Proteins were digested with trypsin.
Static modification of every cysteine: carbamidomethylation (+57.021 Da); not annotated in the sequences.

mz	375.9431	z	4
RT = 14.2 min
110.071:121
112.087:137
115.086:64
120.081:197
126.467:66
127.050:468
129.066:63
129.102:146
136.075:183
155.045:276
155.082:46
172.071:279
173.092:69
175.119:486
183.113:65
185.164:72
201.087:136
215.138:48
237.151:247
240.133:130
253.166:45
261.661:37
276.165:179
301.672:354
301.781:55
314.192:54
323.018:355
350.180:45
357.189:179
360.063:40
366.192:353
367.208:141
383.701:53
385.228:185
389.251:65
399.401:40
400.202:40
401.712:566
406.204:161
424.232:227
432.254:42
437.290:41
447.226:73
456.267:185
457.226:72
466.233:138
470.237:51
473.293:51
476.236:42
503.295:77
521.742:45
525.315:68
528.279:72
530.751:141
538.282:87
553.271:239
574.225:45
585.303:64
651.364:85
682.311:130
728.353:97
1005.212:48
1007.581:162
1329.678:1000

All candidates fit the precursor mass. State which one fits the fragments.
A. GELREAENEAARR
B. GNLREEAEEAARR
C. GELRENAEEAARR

B fits best.

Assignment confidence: 0.99
What each peak is: 175.119 y1; 473.293 y4; 237.151 y4^2+; 301.672 y5^2+; 366.192 y6^2+; 401.712 y7^2+; 466.233 y8^2+; 530.751 y9^2+; 406.204 y10^3+; 1329.678 y11; 172.071 b2; 314.192 y2-NH3; 385.228 y3-NH3; 456.267 y4-NH3; 585.303 y5-NH3; 357.189 y6-H2O^2+; 457.226 y8-H2O^2+; 521.742 y9-H2O^2+; 155.045 b2-NH3; 424.232 b4-NH3; 553.271 b5-NH3; 682.311 b6-NH3; 173.092 int(EA-CO); 201.087 int(EA); 528.279 int(LREE); 112.087 imm(R-NH3)